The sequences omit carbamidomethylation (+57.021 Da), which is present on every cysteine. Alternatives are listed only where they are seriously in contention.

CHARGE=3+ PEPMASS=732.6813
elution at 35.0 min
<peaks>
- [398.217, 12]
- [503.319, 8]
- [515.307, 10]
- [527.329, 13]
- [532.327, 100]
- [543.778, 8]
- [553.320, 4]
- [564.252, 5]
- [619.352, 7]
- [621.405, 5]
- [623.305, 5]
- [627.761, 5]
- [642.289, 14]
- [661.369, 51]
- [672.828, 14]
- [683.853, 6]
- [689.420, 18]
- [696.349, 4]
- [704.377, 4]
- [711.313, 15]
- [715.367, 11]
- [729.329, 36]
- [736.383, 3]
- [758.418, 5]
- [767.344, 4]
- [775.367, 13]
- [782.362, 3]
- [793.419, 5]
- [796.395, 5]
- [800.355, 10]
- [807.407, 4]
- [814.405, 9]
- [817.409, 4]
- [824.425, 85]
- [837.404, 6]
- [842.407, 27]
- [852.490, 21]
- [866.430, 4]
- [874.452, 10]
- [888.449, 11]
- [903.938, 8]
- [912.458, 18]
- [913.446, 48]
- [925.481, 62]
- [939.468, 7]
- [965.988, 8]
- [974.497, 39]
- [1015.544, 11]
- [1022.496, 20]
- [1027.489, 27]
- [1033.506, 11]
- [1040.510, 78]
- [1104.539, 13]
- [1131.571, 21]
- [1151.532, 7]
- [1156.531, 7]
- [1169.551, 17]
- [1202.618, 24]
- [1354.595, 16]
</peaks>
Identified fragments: {"532.327": "y4", "661.369": "y5 +E", "925.481": "y7 +TY", "1040.510": "y8 +D", "1169.551": "y9 +E", "398.217": "b3 +LFH", "642.289": "b5 +DE", "729.329": "b6 +S", "842.407": "b7 +L", "913.446": "b8 +A", "1027.489": "b9 +N", "1156.531": "b10 +E", "807.407": "y6-NH3", "1022.496": "y8-H2O", "1151.532": "y9-H2O", "711.313": "b6-H2O", "1354.595": "b12-H2O"}
Candidate peptides:
#1 LFHDESLANEDTYEPFLR	very strong, 99%
Modifications: none
Monoisotopic mass: 2195.0171 Da
Mass error: +2.3 ppm
Matched intensity: 53%
Backbone bonds with an ion: 10 of 17
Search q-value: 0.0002
Precursor neutral mass: 2195.022 Da
Order not shown by the fragments: L1-H3, D4-E5, T12-Y13, P15-R18

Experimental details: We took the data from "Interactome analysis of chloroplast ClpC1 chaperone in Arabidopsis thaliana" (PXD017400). Organism of origin: Arabidopsis thaliana. Digestion of the proteins employed trypsin. Measurements were performed with Q Exactive as the instrument.